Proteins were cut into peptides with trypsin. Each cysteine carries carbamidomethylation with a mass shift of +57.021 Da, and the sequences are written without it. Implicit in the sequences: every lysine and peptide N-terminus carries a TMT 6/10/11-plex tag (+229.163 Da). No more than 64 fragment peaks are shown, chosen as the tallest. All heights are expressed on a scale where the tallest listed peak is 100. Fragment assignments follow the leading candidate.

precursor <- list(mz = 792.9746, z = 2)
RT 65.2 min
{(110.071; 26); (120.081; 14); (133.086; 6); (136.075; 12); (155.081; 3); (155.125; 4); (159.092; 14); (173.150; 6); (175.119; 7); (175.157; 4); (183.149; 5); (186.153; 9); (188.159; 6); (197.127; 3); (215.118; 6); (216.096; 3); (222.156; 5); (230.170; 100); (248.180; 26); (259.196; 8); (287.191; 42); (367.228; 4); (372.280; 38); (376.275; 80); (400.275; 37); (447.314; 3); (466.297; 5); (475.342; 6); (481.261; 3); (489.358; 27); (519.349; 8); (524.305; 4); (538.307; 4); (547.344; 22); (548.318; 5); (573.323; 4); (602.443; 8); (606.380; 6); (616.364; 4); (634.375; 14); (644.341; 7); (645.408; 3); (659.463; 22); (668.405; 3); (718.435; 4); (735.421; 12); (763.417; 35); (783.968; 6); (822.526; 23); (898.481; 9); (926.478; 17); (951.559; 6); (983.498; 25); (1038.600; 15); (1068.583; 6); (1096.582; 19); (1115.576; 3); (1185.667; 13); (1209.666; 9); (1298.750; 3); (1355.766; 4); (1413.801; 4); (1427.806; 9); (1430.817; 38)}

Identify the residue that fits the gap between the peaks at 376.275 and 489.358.
The interval measures 113.083 and matches leucine or isoleucine (L/I), residue mass 113.084.

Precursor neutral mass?
M = (m/z − 1.00728) × 2 = 1583.935 Da.

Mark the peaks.
376.28 (y(1) +K), 489.36 (y(2) +L), 602.44 (y(3) +L), 659.46 (y(4) +G), 822.53 (y(5) +Y), 951.56 (y(6) +E), 1038.60 (y(7) +S), 1185.67 (y(8) +F), 1298.75 (y(9) +I), 287.19 (b(1) +G), 400.28 (b(2) +I), 547.34 (b(3) +F), 634.38 (b(4) +S), 763.42 (b(5) +E), 926.48 (b(6) +Y), 983.50 (b(7) +G), 1096.58 (b(8) +L), 1209.67 (b(9) +L), 616.36 (b(4)-H2O), 259.20 (a(1)), 372.28 (a(2)), 519.35 (a(3)), 606.38 (a(4)), 735.42 (a(5)), 898.48 (a(6)), 1068.58 (a(8)), 783.97 (parent-H2O++), 120.08 (imm. F), 136.08 (imm. Y), 230.17 (cleaved tag)

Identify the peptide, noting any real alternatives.
GIFSEYGLLK, probability 99%

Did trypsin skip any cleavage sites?
No missed sites.

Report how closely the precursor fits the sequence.
Calc. m/z 792.9737, error +1.1 ppm.